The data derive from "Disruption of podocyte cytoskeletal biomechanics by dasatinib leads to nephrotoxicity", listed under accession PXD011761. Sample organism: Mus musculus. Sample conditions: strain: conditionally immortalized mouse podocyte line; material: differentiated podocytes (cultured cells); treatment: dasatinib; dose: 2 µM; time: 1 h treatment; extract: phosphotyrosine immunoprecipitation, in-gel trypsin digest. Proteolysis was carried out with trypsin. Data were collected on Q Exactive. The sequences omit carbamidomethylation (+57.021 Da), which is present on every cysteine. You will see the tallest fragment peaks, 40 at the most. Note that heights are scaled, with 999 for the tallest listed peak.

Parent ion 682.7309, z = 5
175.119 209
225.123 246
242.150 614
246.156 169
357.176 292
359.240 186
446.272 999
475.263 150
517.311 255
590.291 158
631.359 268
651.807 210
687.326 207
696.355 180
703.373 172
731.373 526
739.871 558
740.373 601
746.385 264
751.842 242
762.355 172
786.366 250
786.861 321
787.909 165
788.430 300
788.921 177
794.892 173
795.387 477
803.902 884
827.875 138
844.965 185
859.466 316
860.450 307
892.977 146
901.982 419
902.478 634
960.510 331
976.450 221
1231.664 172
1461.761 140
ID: LQEEM[+15.9949]LQREEAESTLQSFRQDVDNASLAR
How sure: confident
Mass error: -1.0 ppm
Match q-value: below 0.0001
Precursor neutral mass: 3408.618 Da
Residues the ladder does not order: L1-Q2, E3-E10, S13-T14, F18-V22
Fragment assignments: 175.119 y1, 225.123 b2-17, 242.150 b2, 246.156 y2, 359.240 y3, 446.272 y4, 517.311 y5, 631.359 y6, 651.807 b10^2, 687.326 b11^2, 696.355 y12^2, 739.871 y13^2, 740.373 y13^2+i, 746.385 y7, 751.842 b12^2, 794.892 y14-18^2, 795.387 y14-17^2, 803.902 y14^2, 860.450 y15^2